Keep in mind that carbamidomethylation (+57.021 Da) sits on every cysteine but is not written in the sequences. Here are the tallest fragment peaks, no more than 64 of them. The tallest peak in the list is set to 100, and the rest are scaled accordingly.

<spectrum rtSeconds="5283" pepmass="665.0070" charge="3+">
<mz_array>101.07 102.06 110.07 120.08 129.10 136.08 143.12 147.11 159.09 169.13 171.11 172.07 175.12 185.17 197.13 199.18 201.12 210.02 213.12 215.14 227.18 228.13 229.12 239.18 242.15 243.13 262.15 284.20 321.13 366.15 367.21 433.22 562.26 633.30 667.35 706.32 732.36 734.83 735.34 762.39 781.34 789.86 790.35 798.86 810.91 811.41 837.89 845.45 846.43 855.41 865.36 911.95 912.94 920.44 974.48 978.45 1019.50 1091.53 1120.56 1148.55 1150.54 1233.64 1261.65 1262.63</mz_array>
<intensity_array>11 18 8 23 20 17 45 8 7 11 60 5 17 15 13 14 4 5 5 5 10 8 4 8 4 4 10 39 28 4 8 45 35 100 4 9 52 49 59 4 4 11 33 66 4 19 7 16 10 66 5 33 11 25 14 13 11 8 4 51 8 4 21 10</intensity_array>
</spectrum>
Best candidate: AVILQGSNDVELVAEGNSR, carrying a sodium ion in place of a proton (+21.982 Da) at an undetermined site 0.90
Peak labels: y1 at 175.12, y2 at 262.15, y4 at 433.22, y5 at 562.26, y6 at 633.30, y7 at 732.36, y8 at 845.45, y9 at 974.48, y13(2+) at 706.32, y14(2+) at 734.83, y15(2+) at 798.86, y16(2+) at 855.41, y17(2+) at 911.95, b2 at 171.11, b3 at 284.20, b9 at 920.44, b10 at 1019.50, b11 at 1148.55, b12 at 1261.65, y15-18(2+) at 789.86, y15-17(2+) at 790.35, a2 at 143.12, a11 at 1120.56, a12 at 1233.64, int GN at 172.07, int IL-28 at 199.18, int VE-28 at 201.12, int EL-28 at 215.14, int IL at 227.18, int VE at 229.12, int LQ at 242.15, int EL at 243.13, imm(Q) at 101.07, imm(E) at 102.06, y14(2+) M+1 at 735.34

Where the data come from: The digest was prepared with trypsin. Mass spectrometer: Q Exactive.